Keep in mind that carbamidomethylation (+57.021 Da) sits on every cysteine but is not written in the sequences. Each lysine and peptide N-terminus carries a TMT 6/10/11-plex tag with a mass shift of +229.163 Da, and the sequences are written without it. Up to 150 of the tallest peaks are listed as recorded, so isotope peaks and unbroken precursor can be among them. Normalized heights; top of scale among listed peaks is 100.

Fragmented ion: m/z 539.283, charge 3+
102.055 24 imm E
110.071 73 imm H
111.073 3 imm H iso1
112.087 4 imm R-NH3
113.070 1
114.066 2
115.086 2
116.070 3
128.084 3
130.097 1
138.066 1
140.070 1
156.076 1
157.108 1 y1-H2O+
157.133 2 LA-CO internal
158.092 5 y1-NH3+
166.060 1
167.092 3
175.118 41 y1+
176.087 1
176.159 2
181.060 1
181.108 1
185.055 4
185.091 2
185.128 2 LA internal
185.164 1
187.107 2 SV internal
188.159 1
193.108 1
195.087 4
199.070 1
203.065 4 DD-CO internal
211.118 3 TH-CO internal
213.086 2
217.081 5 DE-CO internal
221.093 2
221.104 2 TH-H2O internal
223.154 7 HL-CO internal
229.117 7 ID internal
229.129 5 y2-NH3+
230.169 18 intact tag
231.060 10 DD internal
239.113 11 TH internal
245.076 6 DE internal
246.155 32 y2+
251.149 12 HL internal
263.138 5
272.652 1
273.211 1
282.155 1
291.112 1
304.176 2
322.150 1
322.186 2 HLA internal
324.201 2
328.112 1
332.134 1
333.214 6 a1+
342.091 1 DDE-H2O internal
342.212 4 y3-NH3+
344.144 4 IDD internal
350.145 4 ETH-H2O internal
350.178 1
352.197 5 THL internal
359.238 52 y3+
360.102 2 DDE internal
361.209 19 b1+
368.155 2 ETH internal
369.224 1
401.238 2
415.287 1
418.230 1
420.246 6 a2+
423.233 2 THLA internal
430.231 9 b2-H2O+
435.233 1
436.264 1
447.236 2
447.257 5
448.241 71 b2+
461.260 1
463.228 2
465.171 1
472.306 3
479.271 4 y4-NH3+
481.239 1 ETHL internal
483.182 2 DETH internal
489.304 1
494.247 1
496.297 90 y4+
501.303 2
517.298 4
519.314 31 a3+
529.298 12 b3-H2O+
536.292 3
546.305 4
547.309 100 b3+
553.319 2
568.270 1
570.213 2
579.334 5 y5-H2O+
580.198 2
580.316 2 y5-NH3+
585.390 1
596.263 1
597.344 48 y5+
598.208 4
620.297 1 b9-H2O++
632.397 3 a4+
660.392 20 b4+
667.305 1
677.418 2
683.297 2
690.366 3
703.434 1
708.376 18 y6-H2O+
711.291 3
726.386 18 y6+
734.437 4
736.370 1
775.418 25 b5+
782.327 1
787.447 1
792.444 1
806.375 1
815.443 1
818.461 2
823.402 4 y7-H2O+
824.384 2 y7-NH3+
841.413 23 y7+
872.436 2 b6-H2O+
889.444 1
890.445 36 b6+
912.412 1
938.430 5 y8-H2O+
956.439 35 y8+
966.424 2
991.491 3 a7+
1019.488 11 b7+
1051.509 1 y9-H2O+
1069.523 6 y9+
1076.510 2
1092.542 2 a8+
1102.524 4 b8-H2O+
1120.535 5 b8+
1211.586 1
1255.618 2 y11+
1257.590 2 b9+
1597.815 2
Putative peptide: MSVIDDETHLAR, probability 99%
Elemental formula: C65[13C]4H115N18[15N]O23S
Monoisotopic mass: 1614.8238 Da
Bonds covered: 11 of 11
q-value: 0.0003
Precursor neutral mass: 1614.827 Da
Stretches of unproven order: none

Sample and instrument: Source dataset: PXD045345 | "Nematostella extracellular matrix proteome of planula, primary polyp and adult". The specimen is from Nematostella vectensis. The sample: material: decellularized mesoglea (extracellular matrix). Protease for the digest: trypsin. Measurements were performed with Q Exactive as the instrument.